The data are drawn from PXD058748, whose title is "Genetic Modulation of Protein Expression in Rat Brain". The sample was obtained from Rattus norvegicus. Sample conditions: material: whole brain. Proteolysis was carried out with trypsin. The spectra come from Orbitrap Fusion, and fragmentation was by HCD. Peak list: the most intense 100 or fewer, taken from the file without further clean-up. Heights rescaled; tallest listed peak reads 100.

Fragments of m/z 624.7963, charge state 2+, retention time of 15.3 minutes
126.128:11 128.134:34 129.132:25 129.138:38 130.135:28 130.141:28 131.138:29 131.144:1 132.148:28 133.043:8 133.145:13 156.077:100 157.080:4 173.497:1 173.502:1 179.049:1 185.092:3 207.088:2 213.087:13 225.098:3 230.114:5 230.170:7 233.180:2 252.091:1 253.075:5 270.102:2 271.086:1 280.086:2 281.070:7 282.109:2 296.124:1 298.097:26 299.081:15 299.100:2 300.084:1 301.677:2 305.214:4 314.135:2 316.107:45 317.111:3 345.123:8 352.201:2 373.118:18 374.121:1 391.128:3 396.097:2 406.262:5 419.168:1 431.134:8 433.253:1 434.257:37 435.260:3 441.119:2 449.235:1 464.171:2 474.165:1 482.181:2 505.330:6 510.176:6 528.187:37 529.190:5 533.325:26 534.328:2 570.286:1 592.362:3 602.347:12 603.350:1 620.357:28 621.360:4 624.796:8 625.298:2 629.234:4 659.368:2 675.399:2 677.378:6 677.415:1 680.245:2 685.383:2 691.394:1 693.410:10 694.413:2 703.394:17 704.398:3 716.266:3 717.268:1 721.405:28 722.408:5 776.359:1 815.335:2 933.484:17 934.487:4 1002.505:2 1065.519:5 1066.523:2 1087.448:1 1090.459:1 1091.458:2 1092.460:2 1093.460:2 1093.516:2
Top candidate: [+304.2071]-EVSTPDC[+57.0215]H (99%)
PTMs: a TMTpro tag on the N-terminus and carbamidomethylation on C7; Chemical formula: C45[13C]7H82N12[15N]2O19S; Mass error: +0.3 ppm; Backbone bonds with an ion: 7 of 7; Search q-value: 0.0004; Protein's organism: Rattus norvegicus; Observed mass: 1247.578 Da
Fragment ions: y1+ 156.077, y2+ 316.107, tag reporter 129.138, y4+ 528.187, b1+ 434.257, tag reporter 128.134, tag reporter 131.138, tag reporter 130.135, tag reporter 130.141, b4+ 721.405, tag reporter 132.148, b3+ 620.357, y2-H2O+ 298.097, b2+ 533.325, tag reporter 129.132, internal PDC[+57.0215] 373.118, b4-H2O+ 703.394, b6+ 933.484, tag reporter 133.145, internal PD 213.087, b3-H2O+ 602.347, tag reporter 126.128, a4+ 693.410, C(cam) immonium 133.043, prec++ 624.796, y3+ 431.134, y4-H2O+ 510.176, a2+ 505.330, b4+ iso1 722.408, y4+ iso1 529.190, a1+ 406.262, a7+ 1065.519, b3+ iso1 621.360, y5+ 629.234, b6+ iso1 934.487, y1+ iso1 157.080, whole tag 305.214, y6+ 716.266, internal PD-CO 185.092, a3+ 592.362, b1+ iso1 435.260, b4-H2O+ iso1 704.398, y2+ iso1 317.111, b7+ 1093.516, internal TPD 314.135, b2+ iso1 534.328, prec++ iso1 625.298, y7+ 815.335, y2-H2O+ iso1 299.100, a4+ iso1 694.413, a7+ iso1 1066.523, b3-H2O+ iso1 603.350, internal PDC[+57.0215] iso1 374.121, internal TPDC[+57.0215] 474.165, tag reporter 131.144, y6+ iso1 717.268, internal TPD-H2O 296.124